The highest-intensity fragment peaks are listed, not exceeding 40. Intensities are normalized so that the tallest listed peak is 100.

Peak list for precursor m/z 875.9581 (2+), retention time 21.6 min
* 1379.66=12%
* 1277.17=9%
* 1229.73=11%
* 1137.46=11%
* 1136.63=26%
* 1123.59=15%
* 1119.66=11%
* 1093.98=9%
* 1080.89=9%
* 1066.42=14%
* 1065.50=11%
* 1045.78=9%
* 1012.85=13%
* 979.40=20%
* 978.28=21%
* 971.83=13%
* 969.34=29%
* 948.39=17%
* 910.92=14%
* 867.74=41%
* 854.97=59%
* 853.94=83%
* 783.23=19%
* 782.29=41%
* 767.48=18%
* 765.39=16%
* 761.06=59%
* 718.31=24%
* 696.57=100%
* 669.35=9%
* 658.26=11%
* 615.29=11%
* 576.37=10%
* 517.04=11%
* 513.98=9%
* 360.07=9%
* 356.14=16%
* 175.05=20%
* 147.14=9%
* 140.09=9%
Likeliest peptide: TEEVRASPVPGPGTPTR (prob. 99%)
Molecular formula: C74H123N23O26
Theoretical neutral mass: 1749.9010 Da
Matched intensity: 54%
Backbone bonds with an ion: 9 of 16
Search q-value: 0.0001
Source protein: TBC1 domain family member 10B (Tbc1d10b, Q8BHL3)
Location: 123-139
Organism: Mus musculus
Annotated peaks:
y1	175.05
y3-NH3	356.14
b3	360.07
b5	615.29
a6	658.26
b6-NH3	669.35
y14++	696.57
y15++	761.06
y8	782.29
y8 13C	783.23
precursor-NH3++	867.74
b9	969.34
y10	978.28
y11	1065.50
b10	1066.42
b11	1123.59
y12	1136.63
y12 13C	1137.46

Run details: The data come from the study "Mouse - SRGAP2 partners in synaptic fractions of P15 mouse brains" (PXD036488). Sample organism: Mus musculus. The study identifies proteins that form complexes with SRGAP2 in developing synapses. For digestion, trypsin was used. These are HCD spectra acquired on Orbitrap Fusion. Fragment m/z values are accurate only to about 0.5.